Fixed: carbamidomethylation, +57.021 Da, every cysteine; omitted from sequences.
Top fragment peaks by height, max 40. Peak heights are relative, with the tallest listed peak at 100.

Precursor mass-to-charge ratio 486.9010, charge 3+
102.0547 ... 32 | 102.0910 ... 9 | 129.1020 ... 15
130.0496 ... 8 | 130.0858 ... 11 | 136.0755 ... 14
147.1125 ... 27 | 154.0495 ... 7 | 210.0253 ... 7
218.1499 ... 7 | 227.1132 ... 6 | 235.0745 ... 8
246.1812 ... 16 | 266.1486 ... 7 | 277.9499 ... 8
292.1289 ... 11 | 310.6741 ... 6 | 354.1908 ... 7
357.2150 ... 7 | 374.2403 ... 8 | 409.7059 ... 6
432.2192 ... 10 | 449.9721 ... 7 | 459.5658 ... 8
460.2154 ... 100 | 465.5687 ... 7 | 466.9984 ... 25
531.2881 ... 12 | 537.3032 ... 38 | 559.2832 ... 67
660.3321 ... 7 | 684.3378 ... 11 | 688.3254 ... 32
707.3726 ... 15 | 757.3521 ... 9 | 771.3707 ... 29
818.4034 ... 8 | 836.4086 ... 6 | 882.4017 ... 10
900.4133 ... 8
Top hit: SRSEVESM[+15.9949]YQVK (prob. 99%)
Modifications: oxidation on M8
Formula: C60H99N17O23S
Theoretical neutral mass: 1457.6820 Da
Mass error: -0.6 ppm
Explained intensity: 80%
Bonds covered: 8 of 11
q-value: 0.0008
Protein match: Keratin, type II cytoskeletal 8 (krt8.L, A0A974DRN8)
Organism: Xenopus laevis
Measured neutral mass: 1457.681 Da
Residues the ladder does not order: S1-E4
Annotated peaks: 102.0547 [E immonium], 129.1020 [y1-H2O], 130.0858 [y1-NH3], 136.0755 [Y immonium], 147.1125 [y1], 227.1132 [b2-NH3], 235.0745 [int(SM[+15.9949])], 246.1812 [y2], 292.1289 [int(YQ)], 357.2150 [y3-NH3], 374.2403 [y3], 432.2192 [a4], 460.2154 [b4], 465.5687 [p-CH4SO+++], 531.2881 [a5], 537.3032 [y4], 559.2832 [b5], 660.3321 [a6], 684.3378 [y5], 688.3254 [b6], 707.3726 [y6-CH4SO], 757.3521 [b7-H2O], 771.3707 [y6], 882.4017 [y7-H2O], 900.4133 [y7]

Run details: This sample is of Xenopus laevis origin. Experimental condition: material: egg extract replicating chromatin; fraction: band 08. Proteins were proteolysed with trypsin. Data acquired on Orbitrap Fusion Lumos.